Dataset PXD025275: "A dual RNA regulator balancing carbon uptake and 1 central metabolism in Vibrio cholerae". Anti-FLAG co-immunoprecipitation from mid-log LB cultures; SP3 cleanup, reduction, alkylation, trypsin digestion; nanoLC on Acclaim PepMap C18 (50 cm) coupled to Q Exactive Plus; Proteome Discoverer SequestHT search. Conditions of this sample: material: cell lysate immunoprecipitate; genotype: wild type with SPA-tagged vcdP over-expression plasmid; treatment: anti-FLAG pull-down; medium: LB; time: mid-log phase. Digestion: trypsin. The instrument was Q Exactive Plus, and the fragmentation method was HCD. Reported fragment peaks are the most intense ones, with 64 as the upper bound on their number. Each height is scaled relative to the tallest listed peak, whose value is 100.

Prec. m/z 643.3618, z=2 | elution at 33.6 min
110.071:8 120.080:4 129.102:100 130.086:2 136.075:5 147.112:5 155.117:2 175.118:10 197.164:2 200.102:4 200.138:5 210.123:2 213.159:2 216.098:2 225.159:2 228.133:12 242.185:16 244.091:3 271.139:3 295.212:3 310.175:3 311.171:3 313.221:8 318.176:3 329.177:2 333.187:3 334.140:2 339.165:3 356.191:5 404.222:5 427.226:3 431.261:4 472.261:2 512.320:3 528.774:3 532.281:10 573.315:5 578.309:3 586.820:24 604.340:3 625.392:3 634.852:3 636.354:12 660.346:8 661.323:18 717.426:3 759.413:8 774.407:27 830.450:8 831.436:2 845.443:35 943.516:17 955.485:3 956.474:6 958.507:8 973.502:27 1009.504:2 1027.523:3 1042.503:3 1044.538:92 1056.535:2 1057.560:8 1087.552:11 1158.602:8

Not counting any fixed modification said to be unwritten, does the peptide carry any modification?
No, nothing to report.

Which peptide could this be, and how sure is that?
IKAQALEQASAR
Confidence: 0.99
Lower-ranked matches: nothing close

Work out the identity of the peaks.
y1 (175.118) | int AQ (200.102) | int KA (200.138) | b2-NH3 (225.159) | b2 (242.185) | int AQA (271.139) | b3-H2O (295.212) | b3 (313.221) | y3 (333.187) | y4 (404.222) | b5 (512.320) | y5 (532.281) | y11-NH3^2+ (578.309) | y11^2+ (586.820) | precursor-NH3^2+ (634.852) | y6 (661.323) | y7 (774.407) | y8 (845.443) | y9-H2O (955.485) | y9-NH3 (956.474) | y9 (973.502) | y10 (1044.538)